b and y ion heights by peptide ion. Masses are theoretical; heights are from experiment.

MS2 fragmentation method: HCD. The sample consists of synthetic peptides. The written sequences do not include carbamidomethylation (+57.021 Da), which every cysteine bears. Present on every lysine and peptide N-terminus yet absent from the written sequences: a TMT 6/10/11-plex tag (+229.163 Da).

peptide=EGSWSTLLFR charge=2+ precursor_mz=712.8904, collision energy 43
175.119 -> I=100 y1+
877.425 -> I=48 b6+
503.266 -> I=37 b3+
359.213 -> I=32 b1+
776.378 -> I=30 b5+
689.346 -> I=26 b4+
1066.568 -> I=20 y9+
322.187 -> I=19 y2+
990.509 -> I=17 b7+
416.234 -> I=16 b2+
435.271 -> I=11 y3+
736.435 -> I=11 y6+
548.355 -> I=9 y4+
649.403 -> I=6 y5+
922.515 -> I=6 y7+
1009.547 -> I=4 y8+
1103.593 -> I=4 b8+

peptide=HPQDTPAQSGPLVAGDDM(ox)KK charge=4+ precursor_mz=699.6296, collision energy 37
367.229 -> I=100 b1+
619.844 -> I=68 y7++
808.415 -> I=51 b5+
707.367 -> I=48 b4+
669.379 -> I=42 y8++
354.187 -> I=38 b4++
404.711 -> I=36 b5++
774.447 -> I=33 y10++
584.326 -> I=30 y6++
488.756 -> I=23 b7++
802.958 -> I=21 y11++
846.474 -> I=20 y12++
453.238 -> I=18 b6++
440.788 -> I=17 y3++
976.505 -> I=17 b7+
498.302 -> I=15 y4++
296.674 -> I=12 b3++
725.921 -> I=12 y9++
592.340 -> I=11 b3+
376.276 -> I=10 y1+
555.815 -> I=6 y5++
624.812 -> I=6 b10++
673.339 -> I=6 b11++
810.430 -> I=6 y19+++
1248.617 -> I=6 b10+
516.634 -> I=5 y10+++
596.301 -> I=5 b9++
1238.682 -> I=5 y7+
910.503 -> I=4 y13++
464.282 -> I=3 b2+
663.368 -> I=3 y15+++
946.022 -> I=3 y14++
994.548 -> I=3 y15++
1191.596 -> I=3 b9+
729.881 -> I=2 b12++
807.414 -> I=2 b19+++
880.569 -> I=2 y3+
1167.644 -> I=2 y6+

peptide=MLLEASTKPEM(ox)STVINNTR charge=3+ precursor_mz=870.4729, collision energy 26
666.902 -> I=100 b8++
361.211 -> I=48 b1+
716.421 -> I=48 b4+
474.295 -> I=40 b2+
587.379 -> I=29 b3+
175.119 -> I=26 y1+
779.949 -> I=24 b10++
787.459 -> I=21 b5+
817.453 -> I=19 y7+
1277.615 -> I=19 y11+
904.485 -> I=17 y8+
947.507 -> I=17 b13++
617.337 -> I=12 y5+
874.491 -> I=12 b6+
504.252 -> I=10 y4+
1068.562 -> I=10 y17++
276.167 -> I=7 y2+
817.940 -> I=7 y12++
853.467 -> I=7 b11++
975.538 -> I=7 b7+
997.041 -> I=7 b14++
1012.020 -> I=7 y16++
1053.583 -> I=7 b15++
1125.104 -> I=7 y18++
390.210 -> I=5 y3+
715.428 -> I=5 b9++
868.464 -> I=5 y13++
911.980 -> I=5 y14++
1051.520 -> I=5 y9+
1218.150 -> I=5 b18++
1332.796 -> I=5 b8+
639.311 -> I=2 y11++
896.983 -> I=2 b12++
1110.605 -> I=2 b16++

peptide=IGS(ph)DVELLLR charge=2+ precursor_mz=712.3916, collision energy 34
175.119 -> I=100 y1+
742.482 -> I=93 y6+
514.371 -> I=61 y4+
343.254 -> I=45 b1+
857.509 -> I=38 y7+
682.301 -> I=31 b4+
910.412 -> I=24 b6+
400.276 -> I=19 b2+
643.414 -> I=18 y5+
401.287 -> I=17 y3+
1023.496 -> I=17 b7+
288.203 -> I=14 y2+
1136.580 -> I=11 b8+
781.369 -> I=9 b5+
1249.664 -> I=9 b9+
1024.507 -> I=6 y8+

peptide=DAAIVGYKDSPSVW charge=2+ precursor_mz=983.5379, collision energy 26
696.400 -> I=100 b9++
881.493 -> I=88 b13++
739.916 -> I=27 b10++
600.355 -> I=25 b4+
699.424 -> I=24 b5+
831.959 -> I=23 b12++
345.197 -> I=15 b1+
487.271 -> I=15 b3+
740.406 -> I=13 y11++
575.282 -> I=10 y5+
638.887 -> I=10 b8++
488.250 -> I=9 y4+
1267.652 -> I=8 y9+
416.234 -> I=7 b2+
756.445 -> I=5 b6+
919.509 -> I=4 b7+
1047.567 -> I=4 y7+
1366.720 -> I=4 y10+
1391.793 -> I=3 b9+
788.443 -> I=2 b11++
304.166 -> I=1 y2+

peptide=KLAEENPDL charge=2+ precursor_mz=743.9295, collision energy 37
572.342 -> I=100 b6++
678.382 -> I=65 b8++
515.321 -> I=61 b5++
344.182 -> I=49 y3+
450.800 -> I=40 b4++
1143.677 -> I=33 b6+
587.428 -> I=20 b1+
620.869 -> I=17 b7++
900.592 -> I=17 b4+
1029.635 -> I=16 b5+
771.549 -> I=11 b3+
700.512 -> I=10 b2+
247.129 -> I=9 y2+
458.225 -> I=3 y4+

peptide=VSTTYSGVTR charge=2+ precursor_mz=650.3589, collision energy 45
175.119 -> I=100 y1+
329.239 -> I=48 b1+
618.366 -> I=40 b4+
416.271 -> I=23 b2+
517.318 -> I=23 b3+
925.483 -> I=18 b7+
276.167 -> I=16 y2+
971.479 -> I=15 y9+
432.257 -> I=13 y4+
781.429 -> I=11 b5+
868.461 -> I=11 b6+
519.289 -> I=10 y5+
682.352 -> I=8 y6+
260.148 -> I=5 y5++
783.400 -> I=5 y7+
375.235 -> I=4 y3+
884.447 -> I=4 y8+
1024.551 -> I=2 b8+

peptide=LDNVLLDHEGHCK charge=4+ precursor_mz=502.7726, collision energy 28
612.803 -> I=100 y8++
572.324 -> I=73 b3+
671.393 -> I=65 b4+
669.345 -> I=53 y9++
556.261 -> I=51 y7++
498.748 -> I=34 y6++
376.276 -> I=18 y1+
784.477 -> I=14 b5+
446.566 -> I=13 y9+++
536.306 -> I=13 y2+
458.281 -> I=11 b2+
408.871 -> I=8 y8+++
730.387 -> I=7 y4+
332.834 -> I=6 y6+++
268.657 -> I=5 y2++
430.218 -> I=4 y5++
668.359 -> I=4 b10++
1012.588 -> I=4 b7+
365.697 -> I=3 y4++
371.177 -> I=3 y7+++
544.938 -> I=3 b12+++
639.848 -> I=2 b9++
859.429 -> I=2 y5+